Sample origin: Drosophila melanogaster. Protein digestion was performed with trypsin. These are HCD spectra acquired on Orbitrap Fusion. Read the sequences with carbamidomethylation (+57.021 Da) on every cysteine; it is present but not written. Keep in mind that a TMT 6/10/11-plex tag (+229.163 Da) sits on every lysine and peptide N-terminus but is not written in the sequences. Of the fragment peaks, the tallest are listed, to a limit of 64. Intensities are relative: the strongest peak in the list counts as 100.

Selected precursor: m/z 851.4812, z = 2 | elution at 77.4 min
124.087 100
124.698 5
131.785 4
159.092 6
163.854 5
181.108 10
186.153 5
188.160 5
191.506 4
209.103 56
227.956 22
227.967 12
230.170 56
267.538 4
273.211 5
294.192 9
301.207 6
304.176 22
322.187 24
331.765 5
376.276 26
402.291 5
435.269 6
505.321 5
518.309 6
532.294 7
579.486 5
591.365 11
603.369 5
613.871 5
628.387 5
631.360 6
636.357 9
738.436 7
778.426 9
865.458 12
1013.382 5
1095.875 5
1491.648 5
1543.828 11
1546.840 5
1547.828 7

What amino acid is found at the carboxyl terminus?
Lysine, symbol K.

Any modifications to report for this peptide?
No, none to report.

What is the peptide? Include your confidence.
1) AGSSVFSVFSQK - 99%

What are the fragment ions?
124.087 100 n/a
124.698 5 n/a
131.785 4 n/a
159.092 6 n/a
163.854 5 n/a
181.108 10 n/a
186.153 5 n/a
188.160 5 n/a
191.506 4 n/a
209.103 56 n/a
227.956 22 n/a
227.967 12 n/a
230.170 56 whole tag
267.538 4 n/a
273.211 5 a1
294.192 9 n/a
301.207 6 b1
304.176 22 n/a
322.187 24 n/a
331.765 5 n/a
376.276 26 y1
402.291 5 n/a
435.269 6 n/a
505.321 5 n/a
518.309 6 n/a
532.294 7 b4
579.486 5 n/a
591.365 11 y3
603.369 5 a5
613.871 5 n/a
628.387 5 n/a
631.360 6 b5
636.357 9 n/a
738.436 7 y4
778.426 9 b6
865.458 12 b7
1013.382 5 n/a
1095.875 5 n/a
1491.648 5 n/a
1543.828 11 n/a
1546.840 5 n/a
1547.828 7 n/a

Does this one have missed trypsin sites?
No missed cleavages.

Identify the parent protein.
Myosin regulatory light chain 2 (Mlc2, P18432), residues 64 to 75; the same sequence is also encoded elsewhere (other genes: 1).

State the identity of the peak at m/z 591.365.
The peak at m/z 591.365 belongs to y3, i.e. the last 3 residues (SQK), charge 1+.